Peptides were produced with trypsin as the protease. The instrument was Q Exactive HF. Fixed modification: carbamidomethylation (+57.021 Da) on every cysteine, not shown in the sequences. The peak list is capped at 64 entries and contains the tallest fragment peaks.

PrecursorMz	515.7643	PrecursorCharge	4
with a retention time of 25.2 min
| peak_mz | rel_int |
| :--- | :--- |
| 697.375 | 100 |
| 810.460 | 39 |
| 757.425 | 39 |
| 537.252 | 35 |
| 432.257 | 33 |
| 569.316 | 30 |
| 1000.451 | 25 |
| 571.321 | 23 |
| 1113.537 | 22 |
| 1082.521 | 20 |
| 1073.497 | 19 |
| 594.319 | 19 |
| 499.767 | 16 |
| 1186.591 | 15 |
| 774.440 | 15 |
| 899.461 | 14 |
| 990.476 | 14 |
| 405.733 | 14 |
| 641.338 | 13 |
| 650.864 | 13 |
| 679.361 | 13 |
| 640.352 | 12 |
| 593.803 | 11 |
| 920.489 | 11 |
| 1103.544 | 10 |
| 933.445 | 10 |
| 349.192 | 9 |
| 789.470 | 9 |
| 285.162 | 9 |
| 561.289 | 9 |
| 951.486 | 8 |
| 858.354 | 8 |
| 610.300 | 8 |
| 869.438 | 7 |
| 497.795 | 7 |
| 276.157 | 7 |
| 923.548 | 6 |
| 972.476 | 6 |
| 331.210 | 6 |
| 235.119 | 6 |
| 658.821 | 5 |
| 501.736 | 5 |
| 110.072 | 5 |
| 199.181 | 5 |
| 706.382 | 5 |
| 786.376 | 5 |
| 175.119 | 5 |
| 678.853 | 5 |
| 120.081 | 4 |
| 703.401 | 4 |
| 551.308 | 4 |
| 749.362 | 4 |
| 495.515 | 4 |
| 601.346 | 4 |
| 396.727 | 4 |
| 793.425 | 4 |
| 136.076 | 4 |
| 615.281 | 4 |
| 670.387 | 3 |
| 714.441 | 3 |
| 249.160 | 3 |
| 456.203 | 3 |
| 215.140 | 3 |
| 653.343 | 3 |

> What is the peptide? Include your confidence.
M[Oxidation]GFNDRETVALIGAHTVGR
Reliability: very high, 99%

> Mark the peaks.
110.072	imm H
120.081	imm F
175.119	y1
276.157	y5-18^2+
285.162	y5^2+
331.210	y3
349.192	y7^2+
396.727	y8-18^2+
405.733	y8^2+
432.257	y4
497.795	y10^2+
499.767	precursor-64^4+
551.308	y5-18
569.316	y5
610.300	b17^3+
640.352	y6
679.361	y7-18
697.375	y7
793.425	y8-17
810.460	y8
923.548	y9
1073.497	b10-64
1186.591	b11-64

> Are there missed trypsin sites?
1, after R6.

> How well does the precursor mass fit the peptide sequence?
The computed m/z is 515.7640; the error is therefore +0.6 ppm.

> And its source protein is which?
Cytochrome c peroxidase, mitochondrial (PPAR00522_LOCUS15961, A0A7S0V7B4, Polytomella parva), residues 249 to 267.

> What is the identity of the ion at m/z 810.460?
It is y8 at m/z 810.460: the last 8 residues (IGAHTVGR), charge 1+.